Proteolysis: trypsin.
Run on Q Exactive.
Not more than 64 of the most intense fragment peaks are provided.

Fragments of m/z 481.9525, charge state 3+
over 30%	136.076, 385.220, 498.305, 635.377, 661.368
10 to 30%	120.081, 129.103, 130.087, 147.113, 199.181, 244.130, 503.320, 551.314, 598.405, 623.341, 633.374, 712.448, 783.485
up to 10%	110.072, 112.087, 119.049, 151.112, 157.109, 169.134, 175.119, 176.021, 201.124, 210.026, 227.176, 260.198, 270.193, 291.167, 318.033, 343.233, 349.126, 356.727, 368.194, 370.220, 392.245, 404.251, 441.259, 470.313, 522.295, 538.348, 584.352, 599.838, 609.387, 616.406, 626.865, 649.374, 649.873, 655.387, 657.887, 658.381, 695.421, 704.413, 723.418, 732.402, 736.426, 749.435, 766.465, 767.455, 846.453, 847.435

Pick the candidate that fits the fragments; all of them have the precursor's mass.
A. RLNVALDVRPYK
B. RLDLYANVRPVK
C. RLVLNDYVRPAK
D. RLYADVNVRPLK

RLDLYANVRPVK, labeled B.

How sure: 99%
Annotated peaks:
112.087: imm R-NH3
129.103: y1-H2O
130.087: y1-NH3
136.076: imm Y
147.113: y1
270.193: b2
343.233: y3
356.727: y6++
368.194: b3-NH3
370.220: int NVR
385.220: b3
392.245: y7++
441.259: int ANVR
470.313: a4
498.305: b4
551.314: b9++
598.405: y5
599.838: b10++
633.374: a5
635.377: y11-H2O++
649.374: b11++
649.873: b11++ isotope
661.368: b5
695.421: y6-NH3
704.413: a6
712.448: y6
732.402: b6
766.465: y7-NH3
783.485: y7
846.453: b7